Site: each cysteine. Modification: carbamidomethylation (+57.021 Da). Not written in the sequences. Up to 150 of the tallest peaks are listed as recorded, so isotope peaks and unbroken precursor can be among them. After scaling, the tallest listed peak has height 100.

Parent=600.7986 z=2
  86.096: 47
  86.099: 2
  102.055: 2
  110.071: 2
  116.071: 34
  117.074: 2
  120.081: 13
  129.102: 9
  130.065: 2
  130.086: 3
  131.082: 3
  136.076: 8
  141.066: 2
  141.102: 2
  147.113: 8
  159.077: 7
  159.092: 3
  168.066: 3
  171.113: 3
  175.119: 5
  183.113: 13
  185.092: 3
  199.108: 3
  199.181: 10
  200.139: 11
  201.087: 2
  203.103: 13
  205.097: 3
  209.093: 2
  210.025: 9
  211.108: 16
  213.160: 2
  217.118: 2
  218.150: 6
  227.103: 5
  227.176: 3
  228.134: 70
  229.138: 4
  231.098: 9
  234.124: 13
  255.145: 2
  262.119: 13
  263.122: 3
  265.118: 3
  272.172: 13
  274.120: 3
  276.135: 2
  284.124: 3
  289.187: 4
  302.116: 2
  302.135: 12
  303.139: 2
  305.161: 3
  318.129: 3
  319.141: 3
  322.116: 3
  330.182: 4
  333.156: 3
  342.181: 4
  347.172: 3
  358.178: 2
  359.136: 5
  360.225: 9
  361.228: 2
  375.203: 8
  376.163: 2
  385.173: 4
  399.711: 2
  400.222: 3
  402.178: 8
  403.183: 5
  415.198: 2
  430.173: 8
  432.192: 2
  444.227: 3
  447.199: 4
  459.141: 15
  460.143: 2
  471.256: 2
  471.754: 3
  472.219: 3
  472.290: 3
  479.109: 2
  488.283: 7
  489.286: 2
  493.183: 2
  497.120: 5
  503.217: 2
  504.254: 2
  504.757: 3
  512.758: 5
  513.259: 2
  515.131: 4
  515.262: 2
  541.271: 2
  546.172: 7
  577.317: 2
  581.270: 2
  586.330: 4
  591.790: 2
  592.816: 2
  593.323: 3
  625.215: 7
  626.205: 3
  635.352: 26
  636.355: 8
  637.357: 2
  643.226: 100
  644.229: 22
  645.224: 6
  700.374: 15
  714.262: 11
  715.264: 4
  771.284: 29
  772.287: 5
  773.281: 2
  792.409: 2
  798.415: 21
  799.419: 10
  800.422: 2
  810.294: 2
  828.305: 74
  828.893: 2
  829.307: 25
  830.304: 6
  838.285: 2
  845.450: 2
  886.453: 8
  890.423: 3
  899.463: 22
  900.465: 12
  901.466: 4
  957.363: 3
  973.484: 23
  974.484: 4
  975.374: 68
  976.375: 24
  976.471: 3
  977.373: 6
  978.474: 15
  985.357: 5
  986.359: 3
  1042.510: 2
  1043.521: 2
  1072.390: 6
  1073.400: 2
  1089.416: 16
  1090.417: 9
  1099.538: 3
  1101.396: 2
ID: TGE(+14.02)TYFQAAAK (confidence 90%)
Modifications: methylation on E3 | Elemental formula: C54H81N13O18 | Calculated mass: 1199.5823 Da | Error: +0.3 ppm | Backbone bonds with an ion: 10 of 10
Marked peaks:
ion	m/z
y1	147.11
y2	218.15
y3	289.19
y4	360.23
y5	488.28
y6	635.35
y7	798.42
y7^2	399.71
y8	899.46
y10	1099.54
b2	159.08
b3	302.14
y1-H2O	129.10
y1-NH3	130.09
y2-H2O	200.14
y5-NH3	471.26
y9-H2O^2	512.76
y10-H2O^2	541.27
b2-H2O	141.07
b3-H2O	284.12
b4-H2O	385.17
a2	131.08
precursor-H2O^2	591.79
immonium F	120.08
immonium Y	136.08
b3 13C	303.14
y4 13C	361.23
y5 13C	489.29
y9-H2O^2 13C	513.26
y6 13C	636.36
y6 13C2	637.36
y7 13C	799.42
y7 13C2	800.42
y8 13C	900.47
y8 13C2	901.47

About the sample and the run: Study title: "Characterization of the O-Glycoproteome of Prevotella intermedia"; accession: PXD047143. Material from Prevotella intermedia ATCC 25611 = DSM 20706 was analysed. Sample conditions: strain: ATCC 25611. Digestion: trypsin. Measurements were performed with Orbitrap Fusion Lumos as the instrument.